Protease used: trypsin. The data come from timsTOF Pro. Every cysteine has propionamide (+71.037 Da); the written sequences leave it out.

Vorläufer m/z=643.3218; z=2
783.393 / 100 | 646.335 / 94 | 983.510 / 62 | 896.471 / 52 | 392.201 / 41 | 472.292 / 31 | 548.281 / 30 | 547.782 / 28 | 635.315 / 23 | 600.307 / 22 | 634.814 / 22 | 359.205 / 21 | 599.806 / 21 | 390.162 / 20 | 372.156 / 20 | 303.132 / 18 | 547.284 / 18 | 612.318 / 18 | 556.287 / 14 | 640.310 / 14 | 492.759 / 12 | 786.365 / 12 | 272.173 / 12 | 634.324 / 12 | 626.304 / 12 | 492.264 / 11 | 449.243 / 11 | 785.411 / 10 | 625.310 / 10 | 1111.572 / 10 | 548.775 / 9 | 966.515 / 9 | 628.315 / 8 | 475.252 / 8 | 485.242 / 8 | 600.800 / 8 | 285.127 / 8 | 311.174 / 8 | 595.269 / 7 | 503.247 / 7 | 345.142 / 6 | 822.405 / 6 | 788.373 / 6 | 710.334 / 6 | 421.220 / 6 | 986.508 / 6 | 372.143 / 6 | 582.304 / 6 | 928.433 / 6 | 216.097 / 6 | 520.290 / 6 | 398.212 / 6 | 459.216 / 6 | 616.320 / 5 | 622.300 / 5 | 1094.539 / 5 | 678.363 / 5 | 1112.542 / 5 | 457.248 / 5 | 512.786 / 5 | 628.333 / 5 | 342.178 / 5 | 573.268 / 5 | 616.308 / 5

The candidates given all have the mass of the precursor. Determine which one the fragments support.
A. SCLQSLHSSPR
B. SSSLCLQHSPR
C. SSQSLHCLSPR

Candidate C, SSQSLHCLSPR. Count of matched b and y ions: 5 for A, 5 for B and 16 for C.

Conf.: high, 99%
Ions assigned: 216.097 internal SQ, 272.173 y2, 303.132 b3, 342.178 y3-NH3, 359.205 y3, 372.156 b4-H2O, 390.162 b4, 392.201 y6++, 472.292 y4, 475.252 a5, 485.242 b5-H2O, 492.264 y8++, 503.247 b5, 547.284 y9-H2O++, 547.782 y9-NH3++, 548.281 y9-NH3++ 13C, 556.287 y9++, 599.806 y10++, 600.307 y10++ 13C, 622.300 b6-H2O, 634.324 p-H2O++, 634.814 p-NH3++, 635.315 p-NH3++ 13C, 640.310 b6, 646.335 y5, 783.393 y6, 896.471 y7, 983.510 y8, 1094.539 y9-NH3, 1111.572 y9